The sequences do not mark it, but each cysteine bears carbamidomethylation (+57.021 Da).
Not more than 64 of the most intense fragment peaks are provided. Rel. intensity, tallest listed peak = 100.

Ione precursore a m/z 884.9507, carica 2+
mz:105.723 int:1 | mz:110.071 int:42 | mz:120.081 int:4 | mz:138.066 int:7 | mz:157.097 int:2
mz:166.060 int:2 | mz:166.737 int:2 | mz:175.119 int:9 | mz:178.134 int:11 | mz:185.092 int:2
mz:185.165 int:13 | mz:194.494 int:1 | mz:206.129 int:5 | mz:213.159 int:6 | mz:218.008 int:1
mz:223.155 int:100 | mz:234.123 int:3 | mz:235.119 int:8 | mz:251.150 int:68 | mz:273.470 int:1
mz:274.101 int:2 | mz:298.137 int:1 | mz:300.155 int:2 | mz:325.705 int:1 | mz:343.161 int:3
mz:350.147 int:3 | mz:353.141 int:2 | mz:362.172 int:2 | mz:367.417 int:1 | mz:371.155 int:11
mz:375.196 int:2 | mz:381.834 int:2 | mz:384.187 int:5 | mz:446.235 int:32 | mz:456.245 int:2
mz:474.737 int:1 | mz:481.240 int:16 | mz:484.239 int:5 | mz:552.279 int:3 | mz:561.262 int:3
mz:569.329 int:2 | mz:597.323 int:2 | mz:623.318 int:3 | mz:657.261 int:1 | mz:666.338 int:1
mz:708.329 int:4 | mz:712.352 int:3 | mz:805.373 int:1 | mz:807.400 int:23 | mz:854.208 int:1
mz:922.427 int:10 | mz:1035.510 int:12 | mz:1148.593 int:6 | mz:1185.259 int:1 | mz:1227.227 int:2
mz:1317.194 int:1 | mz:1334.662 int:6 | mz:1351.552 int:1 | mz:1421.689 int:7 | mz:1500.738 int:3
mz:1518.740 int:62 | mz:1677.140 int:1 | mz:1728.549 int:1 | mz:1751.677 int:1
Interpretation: HLPSGEILDVFDAAER (very high)
Molecular formula: C78H121N21O26
Calculated mass: 1767.8792 Da
Share of listed intensity explained: 77%
Bonds covered: 12 of 15
Source protein: Cytoplasmic aconitate hydratase (ACO1, P21399)
Location: 743-758
Species: Homo sapiens
Stretches of unproven order: H1-L2, G5-E6, A14-E15
Assigned peaks: 110.07 is H immonium, 120.08 is F immonium, 157.10 is int. PS-CO, 175.12 is y1, 185.09 is int. PS, 223.16 is a2, 251.15 is b2, 274.10 is int. SGE, 300.16 is int. GEI, 362.17 is int. DVF, 371.16 is int. PSGE, 375.20 is y3, 446.24 is y4, 484.24 is int. PSGEI, 561.26 is y5, 597.32 is int. PSGEIL, 708.33 is y6, 807.40 is y7, 922.43 is y8, 1035.51 is y9, 1148.59 is y10, 1334.66 is y12, 1421.69 is y13, 1500.74 is y14-H2O, 1518.74 is y14

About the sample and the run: The sample is from Homo sapiens. Experimental condition: clinical group: histologically normal; time: adult; material: lung; extract: basic reversed-phase peptide fractionation; method: basic reversed-phase fractionation, LTQ Orbitrap Velos; fraction: 12. The fragments were produced by HCD.